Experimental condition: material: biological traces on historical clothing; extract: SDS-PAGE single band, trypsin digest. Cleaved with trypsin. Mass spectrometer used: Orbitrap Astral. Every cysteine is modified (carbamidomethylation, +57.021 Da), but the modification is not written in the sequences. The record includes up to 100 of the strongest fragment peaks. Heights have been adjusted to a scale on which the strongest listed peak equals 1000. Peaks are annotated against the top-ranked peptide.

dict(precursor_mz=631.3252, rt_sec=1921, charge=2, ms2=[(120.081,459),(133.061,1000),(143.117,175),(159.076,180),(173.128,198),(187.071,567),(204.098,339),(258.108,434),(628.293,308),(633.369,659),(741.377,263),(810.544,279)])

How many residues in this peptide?
13 amino acid residues.

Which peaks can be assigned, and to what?
133.061,y1
204.098,y2
187.071,b2
258.108,b3
628.293,b7
741.377,b8
159.076,a2
120.081,imm F

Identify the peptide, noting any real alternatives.
DAAADIAIVFAAN (prob. 99%)

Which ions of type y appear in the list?
y1 and y2.